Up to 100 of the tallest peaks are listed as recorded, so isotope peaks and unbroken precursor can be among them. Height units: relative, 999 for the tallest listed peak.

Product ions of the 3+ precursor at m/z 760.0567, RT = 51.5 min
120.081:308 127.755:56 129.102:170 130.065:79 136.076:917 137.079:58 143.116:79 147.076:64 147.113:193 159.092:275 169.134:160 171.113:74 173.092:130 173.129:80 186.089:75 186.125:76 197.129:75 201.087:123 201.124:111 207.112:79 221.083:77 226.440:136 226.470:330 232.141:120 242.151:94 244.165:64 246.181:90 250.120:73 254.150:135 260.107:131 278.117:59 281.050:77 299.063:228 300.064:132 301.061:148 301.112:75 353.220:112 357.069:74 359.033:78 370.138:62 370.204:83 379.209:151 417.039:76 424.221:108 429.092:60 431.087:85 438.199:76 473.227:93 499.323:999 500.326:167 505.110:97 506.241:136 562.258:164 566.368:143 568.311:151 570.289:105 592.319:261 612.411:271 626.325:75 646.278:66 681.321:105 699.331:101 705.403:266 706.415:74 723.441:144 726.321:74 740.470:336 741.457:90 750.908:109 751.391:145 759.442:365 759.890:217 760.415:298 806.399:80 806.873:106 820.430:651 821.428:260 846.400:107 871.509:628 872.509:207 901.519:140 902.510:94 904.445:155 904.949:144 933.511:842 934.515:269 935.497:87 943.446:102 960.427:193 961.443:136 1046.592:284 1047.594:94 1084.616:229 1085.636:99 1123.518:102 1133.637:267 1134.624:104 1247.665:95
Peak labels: y5 = 499.323, imm. Y = 136.076, y8 = 871.509, y7 = 740.470, imm. F = 120.081, y6 = 612.411, y10 = 1084.616, y8 isotope = 872.509, y1 = 147.113, y1-H2O = 129.102, y5 isotope = 500.326, y7-NH3 = 723.441, internal-PGV = 254.150, a2 = 173.092, b2 = 201.087, internal-PGVV = 353.220, b4-H2O = 424.221, b7 = 846.400, b5 = 570.289, b6-H2O = 681.321, b9 = 1123.518, b6 = 699.331, y2 = 246.181, y3(2+) = 173.129, imm. Y isotope = 137.079
Putative peptide: EALQQEFNYANVMQIPGVVK
Assignment confidence: 0.99
Mods: none | Monoisotopic mass: 2277.1464 Da | Precursor error: +0.8 ppm | Bond coverage: 13 of 19
Probably mixed in: LGTNSLLDINVFGR [z=2] - b2 = 171.113, y2 = 232.141, y3 = 379.209, y5 = 592.319, y6 = 705.403, y7 = 820.430, y8 = 933.511, y10 = 1133.637

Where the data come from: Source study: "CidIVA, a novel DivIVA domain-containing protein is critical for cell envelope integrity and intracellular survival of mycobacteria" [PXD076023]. Sample conditions: organism: Mycobacterium smegmatis; material: cell lysate immunoprecipitate; treatment: anti-FLAG pull-down; time: 12 h growth. The proteins underwent trypsin digestion. MS instrument: orbitrap | fragmentation: HCD.